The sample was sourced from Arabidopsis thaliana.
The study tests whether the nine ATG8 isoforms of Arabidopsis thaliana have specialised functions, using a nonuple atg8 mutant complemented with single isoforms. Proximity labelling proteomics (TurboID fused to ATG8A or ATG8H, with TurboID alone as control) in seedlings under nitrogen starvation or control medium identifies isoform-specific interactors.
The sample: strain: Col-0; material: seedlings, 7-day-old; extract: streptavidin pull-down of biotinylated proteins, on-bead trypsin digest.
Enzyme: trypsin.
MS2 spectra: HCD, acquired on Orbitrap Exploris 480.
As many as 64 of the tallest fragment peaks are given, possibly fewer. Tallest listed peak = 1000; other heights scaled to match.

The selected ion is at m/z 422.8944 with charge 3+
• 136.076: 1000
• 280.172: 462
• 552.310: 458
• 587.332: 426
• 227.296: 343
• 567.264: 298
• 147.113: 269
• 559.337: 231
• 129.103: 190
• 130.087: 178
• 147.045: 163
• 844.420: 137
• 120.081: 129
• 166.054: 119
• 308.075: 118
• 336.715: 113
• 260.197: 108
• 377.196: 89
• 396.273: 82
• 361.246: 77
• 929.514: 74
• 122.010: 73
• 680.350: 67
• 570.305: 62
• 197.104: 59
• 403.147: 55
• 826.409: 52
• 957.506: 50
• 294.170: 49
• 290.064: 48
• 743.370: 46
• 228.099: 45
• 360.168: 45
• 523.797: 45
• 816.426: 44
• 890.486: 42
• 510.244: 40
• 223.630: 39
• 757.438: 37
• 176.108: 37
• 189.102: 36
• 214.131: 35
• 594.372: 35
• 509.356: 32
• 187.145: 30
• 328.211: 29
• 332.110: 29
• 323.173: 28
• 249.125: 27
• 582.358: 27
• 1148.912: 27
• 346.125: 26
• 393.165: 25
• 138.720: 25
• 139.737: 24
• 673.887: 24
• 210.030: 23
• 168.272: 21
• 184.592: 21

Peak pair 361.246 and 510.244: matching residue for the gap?
Peak-to-peak difference 148.998; matches cysteine (C) with methylthio (MMTS) blocking, residue mass 148.997.

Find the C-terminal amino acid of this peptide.
It is lysine (K).

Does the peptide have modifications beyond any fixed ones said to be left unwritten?
Yes, the peptide has methylthio (MMTS) blocking on C8.

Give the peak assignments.
129.103 y1-H2O
130.087 y1-NH3
136.076 immonium Y
147.113 y1
189.102 b3++
214.131 int. GR
260.197 y2
290.064 int. GC(+45.99)T-H2O
294.170 b5++
308.075 int. GC(+45.99)T
360.168 b3-NH3
361.246 y3
377.196 b3
510.244 y4
523.797 y9++
552.310 y10++
559.337 a5
567.264 y5
570.305 b5-NH3
587.332 b5
680.350 y6
757.438 b7
890.486 y8

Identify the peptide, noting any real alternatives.
YGRPLLGC(+45.99)TIK
Probability: 99%

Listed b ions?
b3, b5 and b7.